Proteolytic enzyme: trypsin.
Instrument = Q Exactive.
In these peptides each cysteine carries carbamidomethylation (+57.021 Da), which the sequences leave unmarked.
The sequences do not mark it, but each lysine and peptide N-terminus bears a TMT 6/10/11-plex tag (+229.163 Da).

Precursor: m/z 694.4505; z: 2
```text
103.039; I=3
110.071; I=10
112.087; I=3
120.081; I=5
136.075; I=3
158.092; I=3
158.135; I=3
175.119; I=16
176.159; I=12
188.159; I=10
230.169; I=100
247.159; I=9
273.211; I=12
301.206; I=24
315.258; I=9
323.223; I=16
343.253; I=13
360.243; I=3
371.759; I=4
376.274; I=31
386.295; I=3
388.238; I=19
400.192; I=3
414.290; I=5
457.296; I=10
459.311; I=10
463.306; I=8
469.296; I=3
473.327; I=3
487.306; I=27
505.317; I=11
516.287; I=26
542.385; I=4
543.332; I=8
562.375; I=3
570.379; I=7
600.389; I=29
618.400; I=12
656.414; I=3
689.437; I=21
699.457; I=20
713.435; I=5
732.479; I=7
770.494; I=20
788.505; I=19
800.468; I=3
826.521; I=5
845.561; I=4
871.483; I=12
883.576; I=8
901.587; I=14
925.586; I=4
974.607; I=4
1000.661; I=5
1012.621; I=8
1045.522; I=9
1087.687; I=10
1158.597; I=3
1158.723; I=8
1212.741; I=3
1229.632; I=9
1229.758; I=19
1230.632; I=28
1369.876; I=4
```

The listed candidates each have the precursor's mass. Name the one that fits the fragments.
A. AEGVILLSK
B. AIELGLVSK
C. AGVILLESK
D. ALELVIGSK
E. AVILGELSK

AIELGLVSK, listed as B.

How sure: 99%
Fragment matches:
y1: 376.274
y2: 463.306
y3: 562.375
y5: 732.479
y6: 845.561
y7: 974.607
y8: 1087.687
b1: 301.206
b2: 414.290
b3: 543.332
b4: 656.414
b5: 713.435
b6: 826.521
b7: 925.586
b8: 1012.621
a1: 273.211
a2: 386.295
tag ion: 230.169